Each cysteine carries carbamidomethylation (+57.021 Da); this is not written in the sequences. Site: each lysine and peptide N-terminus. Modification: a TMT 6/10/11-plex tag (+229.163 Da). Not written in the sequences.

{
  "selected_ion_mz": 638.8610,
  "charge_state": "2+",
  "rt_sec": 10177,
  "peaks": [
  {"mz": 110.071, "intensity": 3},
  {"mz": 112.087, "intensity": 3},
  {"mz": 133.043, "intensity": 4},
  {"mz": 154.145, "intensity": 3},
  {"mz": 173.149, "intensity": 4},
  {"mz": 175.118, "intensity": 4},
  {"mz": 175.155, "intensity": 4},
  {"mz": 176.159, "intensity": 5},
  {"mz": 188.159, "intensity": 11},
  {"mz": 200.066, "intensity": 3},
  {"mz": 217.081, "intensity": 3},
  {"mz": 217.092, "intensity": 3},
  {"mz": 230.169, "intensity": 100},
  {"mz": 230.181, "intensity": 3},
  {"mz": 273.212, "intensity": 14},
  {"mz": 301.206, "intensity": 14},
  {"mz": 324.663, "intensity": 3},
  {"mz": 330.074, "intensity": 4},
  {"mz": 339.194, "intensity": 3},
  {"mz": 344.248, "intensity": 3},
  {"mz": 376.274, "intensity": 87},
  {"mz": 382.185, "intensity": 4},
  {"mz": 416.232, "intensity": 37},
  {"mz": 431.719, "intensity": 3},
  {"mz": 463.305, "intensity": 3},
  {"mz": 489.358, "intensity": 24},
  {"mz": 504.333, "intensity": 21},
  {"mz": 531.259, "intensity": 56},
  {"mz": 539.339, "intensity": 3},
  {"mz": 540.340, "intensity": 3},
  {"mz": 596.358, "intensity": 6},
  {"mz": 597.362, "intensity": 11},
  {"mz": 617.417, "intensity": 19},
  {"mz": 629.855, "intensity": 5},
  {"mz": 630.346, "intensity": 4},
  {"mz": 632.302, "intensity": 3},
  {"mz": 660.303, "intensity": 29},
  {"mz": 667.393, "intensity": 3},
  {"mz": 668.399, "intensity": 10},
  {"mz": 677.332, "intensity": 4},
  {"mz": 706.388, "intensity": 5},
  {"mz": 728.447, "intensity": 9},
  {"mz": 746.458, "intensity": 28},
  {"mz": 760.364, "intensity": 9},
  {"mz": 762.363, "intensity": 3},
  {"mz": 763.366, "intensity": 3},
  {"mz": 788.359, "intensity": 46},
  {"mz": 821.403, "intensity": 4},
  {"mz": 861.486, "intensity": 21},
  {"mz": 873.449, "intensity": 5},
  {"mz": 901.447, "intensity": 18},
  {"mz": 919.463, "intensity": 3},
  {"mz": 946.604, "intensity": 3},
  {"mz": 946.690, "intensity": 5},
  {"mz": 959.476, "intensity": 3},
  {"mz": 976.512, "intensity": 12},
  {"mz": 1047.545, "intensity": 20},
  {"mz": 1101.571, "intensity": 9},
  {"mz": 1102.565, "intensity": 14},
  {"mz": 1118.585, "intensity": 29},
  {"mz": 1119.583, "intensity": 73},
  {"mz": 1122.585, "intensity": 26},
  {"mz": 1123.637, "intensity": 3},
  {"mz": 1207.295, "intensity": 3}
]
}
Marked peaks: 376.274 is y_1 +K; 489.358 is y_2 +L; 617.417 is y_3 +Q; 746.458 is y_4 +E; 861.486 is y_5 +D; 976.512 is y_6 +D; 301.206 is b_1 +A; 416.232 is b_2 +D; 531.259 is b_3 +D; 660.303 is b_4 +E; 788.359 is b_5 +Q; 901.447 is b_6 +L; 728.447 is y_4-H2O; 273.212 is a_1; 632.302 is a_4; 760.364 is a_5; 873.449 is a_6; 629.855 is parent-H2O^2+; 630.346 is parent-NH3^2+; 230.169 is cleaved tag
Match: ADDEQLK - near certain
Formula: C49[13C]8H95N11[15N]2O19; Matched intensity: 61%; Bonds covered: 6 of 6; Measured neutral mass: 1275.707 Da

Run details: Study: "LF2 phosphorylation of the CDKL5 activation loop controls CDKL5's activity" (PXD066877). Origin (species): Chlamydomonas reinhardtii. Experimental condition: method: TMT 6-plex, Q Exactive Plus. The proteins underwent trypsin digestion. MS/MS fragmentation: HCD.